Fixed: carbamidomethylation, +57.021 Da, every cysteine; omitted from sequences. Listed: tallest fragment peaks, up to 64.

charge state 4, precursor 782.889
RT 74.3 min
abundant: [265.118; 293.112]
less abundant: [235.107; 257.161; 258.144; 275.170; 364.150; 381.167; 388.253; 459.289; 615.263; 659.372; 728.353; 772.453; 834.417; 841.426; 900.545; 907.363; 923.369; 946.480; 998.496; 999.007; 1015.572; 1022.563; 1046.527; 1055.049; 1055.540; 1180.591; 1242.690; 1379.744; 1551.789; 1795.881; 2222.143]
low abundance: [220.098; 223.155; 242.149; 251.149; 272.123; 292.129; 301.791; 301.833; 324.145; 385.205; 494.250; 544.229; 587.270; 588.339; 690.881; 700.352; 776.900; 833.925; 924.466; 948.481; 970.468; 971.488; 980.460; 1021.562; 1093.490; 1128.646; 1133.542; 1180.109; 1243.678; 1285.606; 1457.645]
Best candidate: YEAYGWHILTVEDGDHNLDKIAEALQK 99%
Modifications: none; Molecular formula: C141H210N36O45; Monoisotopic mass: 3127.5251 Da; Bonds covered: 20 of 26; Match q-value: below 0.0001; Organism: Sordaria macrospora; Precursor neutral mass: 3127.527 Da
Explained peaks:
* 223.155 = internal HI-CO
* 235.107 = internal AY
* 242.149 = internal LQ
* 251.149 = internal HI
* 257.161 = y2-H2O
* 258.144 = y2-NH3
* 265.118 = a2
* 272.123 = internal AEA
* 275.170 = y2
* 292.129 = internal AYG
* 293.112 = b2
* 324.145 = internal WH
* 364.150 = b3
* 381.167 = internal GWH
* 385.205 = internal IAEA
* 388.253 = y3
* 459.289 = y4
* 494.250 = internal GWHI
* 544.229 = internal YGWH
* 588.339 = y5
* 659.372 = y6
* 772.453 = y7
* 833.925 = y15^2+
* 900.545 = y8
* 907.363 = b7
* 998.496 = y18^2+
* 1015.572 = y9
* 1046.527 = y19-NH3^2+
* 1055.049 = y19^2+
* 1128.646 = y10
* 1133.542 = b9
* 1180.109 = y21^2+
* 1242.690 = y11
* 1379.744 = y12
* 1551.789 = y14
* 1795.881 = y16
* 2222.143 = y20

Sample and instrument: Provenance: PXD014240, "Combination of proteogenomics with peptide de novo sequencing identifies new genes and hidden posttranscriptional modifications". Sample source (organism): Sordaria macrospora. Sample conditions: strain: R19027 (wild type); genotype: wild type; genome: PRJNA391581; material: mycelium; time: 7 days; medium: BMM liquid medium; method: trypsin digestion, pH 8. Proteins were cut into peptides with trypsin.